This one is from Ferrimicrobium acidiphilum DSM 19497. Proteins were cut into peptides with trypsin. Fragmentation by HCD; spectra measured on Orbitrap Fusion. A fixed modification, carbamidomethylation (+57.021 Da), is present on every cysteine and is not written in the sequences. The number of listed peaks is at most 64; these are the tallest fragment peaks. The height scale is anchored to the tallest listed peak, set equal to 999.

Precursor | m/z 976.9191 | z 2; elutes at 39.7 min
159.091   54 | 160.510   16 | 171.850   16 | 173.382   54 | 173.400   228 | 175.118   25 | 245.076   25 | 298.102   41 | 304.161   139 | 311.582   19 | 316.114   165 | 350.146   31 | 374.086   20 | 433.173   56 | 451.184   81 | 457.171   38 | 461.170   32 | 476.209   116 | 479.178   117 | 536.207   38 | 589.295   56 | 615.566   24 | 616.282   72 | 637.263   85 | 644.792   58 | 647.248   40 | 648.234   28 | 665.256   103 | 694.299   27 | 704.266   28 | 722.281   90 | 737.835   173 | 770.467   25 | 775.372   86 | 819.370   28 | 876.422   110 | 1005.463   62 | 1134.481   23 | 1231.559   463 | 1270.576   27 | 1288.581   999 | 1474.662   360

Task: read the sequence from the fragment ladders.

Precursor: m/z 976.9191; charge: 2+; neutral mass: 1951.824 Da.

y series, read from the C-terminus, beginning at water plus a proton (19.018):
y1 175.118: +156.100 = R
y2 304.161: +129.043 = E
y4 476.209: +172.048 = a gap consistent with D + G
y5 589.295: +113.086 = L/I
y6 775.372: +186.077 = W
y7 876.422: +101.050 = T
y8 1005.463: +129.041 = E
y10 1231.559: +226.096 = a gap consistent with E + P
y11 1288.581: +57.022 = G
y12 1474.662: +186.081 = W
From the last y ion up to MH+: 478.17 = an unread stretch

b-ion ladder, read starting at the N-terminus, from a single proton (1.007):
b2 245.076: +244.069 = a gap consistent with D + E, or M(+15.99) + P
b3 316.114: +71.038 = A
b4 479.178: +163.064 = Y
b5 665.256: +186.078 = W
b6 722.281: +57.025 = G

Putting the steps together: <gap 244.069>AYWG<gap 226.096>ETWL<gap 172.048>ER. This is not a full sequence. Mass does not tell L from I, so L stands for either.

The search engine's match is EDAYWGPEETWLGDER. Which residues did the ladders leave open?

Gap 244.069 -> ED (244.070)
Gap 226.096 -> PE (226.095)
Gap 172.048 -> GD (172.048)
Peptide mass: 1951.822 Da (calculated).

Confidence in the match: firm
Annotated peaks:
- 175.118: y1
- 304.161: y2
- 476.209: y4
- 589.295: y5
- 775.372: y6
- 876.422: y7
- 1005.463: y8
- 1231.559: y10
- 616.282: y10^2+
- 1288.581: y11
- 644.792: y11^2+
- 1474.662: y12
- 737.835: y12^2+
- 819.370: y13^2+
- 245.076: b2
- 316.114: b3
- 479.178: b4
- 665.256: b5
- 722.281: b6
- 1270.576: y11-H2O
- 298.102: b3-H2O
- 461.170: b4-H2O
- 647.248: b5-H2O
- 704.266: b6-H2O
- 451.184: a4
- 637.263: a5
- 159.091: immonium W